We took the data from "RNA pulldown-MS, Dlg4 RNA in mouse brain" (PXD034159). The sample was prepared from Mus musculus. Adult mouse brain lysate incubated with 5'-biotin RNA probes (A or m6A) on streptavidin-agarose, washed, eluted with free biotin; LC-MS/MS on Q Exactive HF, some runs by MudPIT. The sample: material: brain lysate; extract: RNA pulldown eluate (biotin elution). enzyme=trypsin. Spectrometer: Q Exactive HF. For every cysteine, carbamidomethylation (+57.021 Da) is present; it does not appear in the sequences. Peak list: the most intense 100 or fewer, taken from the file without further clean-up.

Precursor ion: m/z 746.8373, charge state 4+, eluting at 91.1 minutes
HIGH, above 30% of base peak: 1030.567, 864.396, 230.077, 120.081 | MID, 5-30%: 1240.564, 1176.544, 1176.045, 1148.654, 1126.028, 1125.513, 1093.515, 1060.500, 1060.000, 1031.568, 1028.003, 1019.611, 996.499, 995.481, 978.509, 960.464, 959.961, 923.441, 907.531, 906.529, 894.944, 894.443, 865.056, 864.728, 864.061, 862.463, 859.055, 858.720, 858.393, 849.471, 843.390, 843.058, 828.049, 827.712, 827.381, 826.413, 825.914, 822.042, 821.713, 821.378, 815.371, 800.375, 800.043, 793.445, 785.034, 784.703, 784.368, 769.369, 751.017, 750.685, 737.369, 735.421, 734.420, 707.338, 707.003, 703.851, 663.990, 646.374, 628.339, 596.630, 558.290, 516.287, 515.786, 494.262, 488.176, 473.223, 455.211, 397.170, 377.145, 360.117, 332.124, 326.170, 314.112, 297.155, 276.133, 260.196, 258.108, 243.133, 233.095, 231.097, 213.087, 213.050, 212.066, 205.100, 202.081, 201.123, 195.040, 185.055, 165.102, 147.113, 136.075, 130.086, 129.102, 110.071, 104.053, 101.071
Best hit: DNFQETMEAMHIMGFSHEEILSM(+15.99)LK
Probability correct: 99%
Runners-up: n/a
Modifications: oxidation on M23
Calculated monoisotopic mass: 2983.3224 Da
Precursor mass error: -0.8 ppm
Share of listed intensity explained: 62%
Bond coverage: 18 of 24
From protein: Myosin-10 (Myh10, Q61879)
Protein's organism: Mus musculus
Residues the ladder does not order: D1-N2, G14-S16, E19-L21, S22-M23
Matched peaks: 147.113 y1, 260.196 y2, 494.262 y4, 849.471 y7, 978.509 y8, 558.290 y9^2, 703.851 y12^2, 769.369 y13^2, 825.914 y14^2, 894.443 y15^2, 596.630 y15^3, 959.961 y16^2, 995.481 y17^2, 663.990 y17^3, 1060.000 y18^2, 707.003 y18^3, 1125.513 y19^2, 750.685 y19^3, 1176.045 y20^2, 784.368 y20^3, 1240.564 y21^2, 827.381 y21^3, 230.077 b2, 377.145 b3, 129.102 y1-H2O, 130.086 y1-NH3, 737.369 y13-CH4SO^2, 1028.003 y18-CH4SO^2, 1093.515 y19-CH4SO^2, 212.066 b2-H2O, 213.050 b2-NH3, 360.117 b3-NH3, 488.176 b4-NH3, 202.081 a2, 201.123 LS internal, 205.100 TM-CO internal, 213.087 ET-H2O internal, 231.097 ET internal, 233.095 TM internal, 243.133 EI internal, 258.108 QE internal, 276.133 FQ internal, 332.124 MEA internal, 101.071 imm(Q), 104.053 imm(M), 110.071 imm(H), 120.081 imm(F), 707.338 y18^3 iso1, 751.017 y19^3 iso1, 784.703 y20^3 iso1, 785.034 y20^3 iso2, 826.413 y14^2 iso1, 827.712 y21^3 iso1, 828.049 y21^3 iso2, 894.944 y15^2 iso1, 960.464 y16^2 iso1, 1060.500 y18^2 iso1, 1176.544 y20^2 iso1